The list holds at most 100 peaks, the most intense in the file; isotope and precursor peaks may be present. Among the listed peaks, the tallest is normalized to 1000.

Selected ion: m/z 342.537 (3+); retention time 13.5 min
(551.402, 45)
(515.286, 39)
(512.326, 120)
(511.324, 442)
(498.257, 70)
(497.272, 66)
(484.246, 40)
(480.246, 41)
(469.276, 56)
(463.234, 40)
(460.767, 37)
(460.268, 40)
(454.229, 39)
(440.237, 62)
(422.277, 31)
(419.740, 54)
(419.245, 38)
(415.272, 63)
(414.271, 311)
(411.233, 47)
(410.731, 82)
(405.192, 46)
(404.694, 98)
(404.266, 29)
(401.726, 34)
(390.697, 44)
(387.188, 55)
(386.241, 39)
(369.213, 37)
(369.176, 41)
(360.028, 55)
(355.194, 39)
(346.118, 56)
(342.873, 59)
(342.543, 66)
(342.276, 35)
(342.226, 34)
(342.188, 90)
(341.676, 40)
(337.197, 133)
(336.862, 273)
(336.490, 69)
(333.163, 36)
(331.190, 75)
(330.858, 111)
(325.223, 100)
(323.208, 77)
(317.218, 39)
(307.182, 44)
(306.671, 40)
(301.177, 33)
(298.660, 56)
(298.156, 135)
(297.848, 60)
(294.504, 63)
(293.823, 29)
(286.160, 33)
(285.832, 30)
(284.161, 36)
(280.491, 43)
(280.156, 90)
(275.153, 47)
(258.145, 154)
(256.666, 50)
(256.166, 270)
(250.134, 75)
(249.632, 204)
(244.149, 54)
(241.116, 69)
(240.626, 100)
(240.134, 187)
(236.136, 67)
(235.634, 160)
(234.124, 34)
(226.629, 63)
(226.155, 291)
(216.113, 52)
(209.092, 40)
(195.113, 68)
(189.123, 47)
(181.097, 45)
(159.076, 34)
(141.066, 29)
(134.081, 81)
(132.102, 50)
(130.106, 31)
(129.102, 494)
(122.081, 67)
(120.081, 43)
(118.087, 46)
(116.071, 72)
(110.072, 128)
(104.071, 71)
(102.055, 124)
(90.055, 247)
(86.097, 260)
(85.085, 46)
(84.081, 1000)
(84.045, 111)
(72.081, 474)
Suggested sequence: KEKEPPKVA (0.99)
PTMs: none
Calculated mass: 1024.5917 Da
Bond coverage: 7 of 8
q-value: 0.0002
Order taken from the database: K1-E2
Ion assignments:
90.055  y1
189.123  y2
317.218  y3
414.271  y4
511.324  y5
256.166  y5 2+
258.145  b2
386.241  b3
515.286  b4
306.671  b5 2+
355.194  b6 2+
419.245  b7 2+
240.134  b2-H2O
241.116  b2-NH3
369.213  b3-NH3
497.272  b4-H2O
498.257  b4-NH3
249.632  b4-NH3 2+
298.156  b5-NH3 2+
410.731  b7-NH3 2+
460.268  b8-NH3 2+
336.862  precursor-NH3 3+
323.208  int. PPK
325.223  int. PKV
369.176  int. EKE-H2O
387.188  int. EKE
422.277  int. PPKV
72.081  immonium V
84.045  immonium E-H2O
84.081  immonium K-NH3
102.055  immonium E
85.085  immonium K-NH3 isotope
250.134  b4-NH3 2+ isotope
256.666  y5 2+ isotope
298.660  b5-NH3 2+ isotope
337.197  precursor-NH3 3+ isotope
411.233  b7-NH3 2+ isotope
415.272  y4 isotope
460.767  b8-NH3 2+ isotope
512.326  y5 isotope

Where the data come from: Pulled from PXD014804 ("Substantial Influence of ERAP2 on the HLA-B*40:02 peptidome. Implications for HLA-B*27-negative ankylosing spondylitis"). Sample species: Homo sapiens. Experimental condition: strain: HMy2.C1R transfected with HLA-B*40:02; material: B lymphoblastoid cells; extract: HLA class I-bound peptides (W6/32 immunoaffinity, acid elution). The peptides were measured without protease digestion. Mass spectrometer Q Exactive, fragmentation HCD.